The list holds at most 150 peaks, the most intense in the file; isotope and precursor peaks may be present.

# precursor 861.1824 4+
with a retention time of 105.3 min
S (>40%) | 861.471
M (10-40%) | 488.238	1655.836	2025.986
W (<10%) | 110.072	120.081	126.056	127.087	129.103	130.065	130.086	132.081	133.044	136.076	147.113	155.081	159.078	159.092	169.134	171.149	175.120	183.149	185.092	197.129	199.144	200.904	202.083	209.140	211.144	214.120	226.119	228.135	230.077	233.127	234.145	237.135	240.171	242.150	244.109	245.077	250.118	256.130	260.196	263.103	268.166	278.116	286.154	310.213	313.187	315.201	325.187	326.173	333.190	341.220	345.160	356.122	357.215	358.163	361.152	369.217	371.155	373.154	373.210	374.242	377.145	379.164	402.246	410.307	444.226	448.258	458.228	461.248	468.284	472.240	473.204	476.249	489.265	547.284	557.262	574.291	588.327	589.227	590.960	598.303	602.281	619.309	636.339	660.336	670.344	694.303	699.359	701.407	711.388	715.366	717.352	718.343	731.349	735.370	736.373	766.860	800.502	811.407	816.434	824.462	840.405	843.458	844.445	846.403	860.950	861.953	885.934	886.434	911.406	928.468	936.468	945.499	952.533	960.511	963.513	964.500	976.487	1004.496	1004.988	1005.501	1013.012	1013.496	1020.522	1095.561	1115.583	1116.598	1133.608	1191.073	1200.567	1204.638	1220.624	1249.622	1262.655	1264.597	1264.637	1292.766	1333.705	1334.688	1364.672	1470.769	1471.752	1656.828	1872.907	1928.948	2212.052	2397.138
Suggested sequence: VVNYTTGPIVWGEPGTN(deam)GQHAFYQLLHQGTR [good]
Modified residues: deamidation on N17
Calculated monoisotopic mass: 3440.6902 Da
Matched intensity: 35%
Bonds covered: 22 of 30
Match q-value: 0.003
Protein's organism: Apis mellifera
Neutral mass: 3440.700 Da
Peaks accounted for:
175.120 → y_1
333.190 → y_3
461.248 → y_4
598.303 → y_5
711.388 → y_6
824.462 → y_7
952.533 → y_8
1115.583 → y_9
1262.655 → y_10
1333.705 → y_11
1470.769 → y_12
1655.836 → y_14
885.934 → y_15(2+)
590.960 → y_15(3+)
936.468 → y_16(2+)
1928.948 → y_17
2025.986 → y_18
1013.496 → y_18(2+)
2212.052 → y_20
199.144 → b_2
313.187 → b_3
476.249 → b_4
735.370 → b_7
945.499 → b_9
444.226 → y_4-17
1004.496 → y_18-18(2+)
1191.073 → y_21-17(2+)
660.336 → b_6-18
717.352 → b_7-18
718.343 → b_7-17
928.468 → b_9-17
171.149 → a_2
448.258 → a_4
127.087 → GP-28 internal
155.081 → GP internal
159.078 → TG internal
183.149 → PI-28 internal
211.144 → PI internal
214.120 → VN internal
242.150 → QL internal
244.109 → WG internal
250.118 → NY-28 internal
256.130 → TGP internal
268.166 → GPI internal
278.116 → NY internal
286.154 → VW internal
310.213 → PIV internal
371.155 → PGTN(deam) internal
373.154 → WGE internal
110.072 → immonium H
120.081 → immonium F
136.076 → immonium Y
159.092 → immonium W
1656.828 → y_14+i

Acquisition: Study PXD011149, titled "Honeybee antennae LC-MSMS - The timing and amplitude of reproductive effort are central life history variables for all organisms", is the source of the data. Taxonomy: Apis mellifera. Cleaved with trypsin. Source instrument: Q Exactive.